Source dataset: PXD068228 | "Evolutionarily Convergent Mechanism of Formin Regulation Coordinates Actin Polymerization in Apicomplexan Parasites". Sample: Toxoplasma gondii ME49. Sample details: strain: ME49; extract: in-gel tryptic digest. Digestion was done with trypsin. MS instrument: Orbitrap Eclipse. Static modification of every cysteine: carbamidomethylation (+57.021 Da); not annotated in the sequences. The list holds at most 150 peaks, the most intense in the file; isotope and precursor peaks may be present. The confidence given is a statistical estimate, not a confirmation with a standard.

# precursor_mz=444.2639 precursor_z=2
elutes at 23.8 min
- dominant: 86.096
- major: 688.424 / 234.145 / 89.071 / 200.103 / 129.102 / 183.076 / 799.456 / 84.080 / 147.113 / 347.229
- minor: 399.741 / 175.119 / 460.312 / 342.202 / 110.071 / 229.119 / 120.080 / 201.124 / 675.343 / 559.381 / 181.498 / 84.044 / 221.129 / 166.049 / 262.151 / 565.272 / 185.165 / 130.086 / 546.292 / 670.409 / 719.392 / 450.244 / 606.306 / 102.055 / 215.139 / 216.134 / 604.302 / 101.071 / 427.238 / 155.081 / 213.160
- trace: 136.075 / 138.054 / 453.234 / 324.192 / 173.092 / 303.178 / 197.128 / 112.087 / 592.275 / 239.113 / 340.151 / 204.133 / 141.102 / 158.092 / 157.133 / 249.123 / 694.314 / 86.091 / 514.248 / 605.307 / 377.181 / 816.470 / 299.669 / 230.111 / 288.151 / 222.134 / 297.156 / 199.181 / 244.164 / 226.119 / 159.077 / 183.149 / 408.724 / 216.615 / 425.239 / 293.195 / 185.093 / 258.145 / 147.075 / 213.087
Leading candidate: AQEVLLSK [very high]
Mods: none
Formula: C39H70N10O13
Monoisotopic mass: 886.5124 Da
Cleavages seen: 6 of 7
From protein: Myosin head (Motor domain) domain-containing protein (TGME49_291020, S8F3J9)
Residues: 1626-1633
Observed mass: 886.513 Da
Order taken from the database: A1-Q2
Identified fragments:
- L/I immonium, 86.096
- y6, 688.424
- y2, 234.145
- b2, 200.103
- y1-H2O, 129.102
- b2-NH3, 183.076
- y7-NH3, 799.456
- K-NH3 immonium, 84.080
- y1, 147.113
- y3, 347.229
- y7-H2O++, 399.741
- y4, 460.312
- EVL internal, 342.202
- y5, 559.381
- E-H2O immonium, 84.044
- y1-NH3, 130.086
- y6-H2O, 670.409
- E immonium, 102.055
- y2-H2O, 216.134
- Q immonium, 101.071
- EVL-H2O internal, 324.192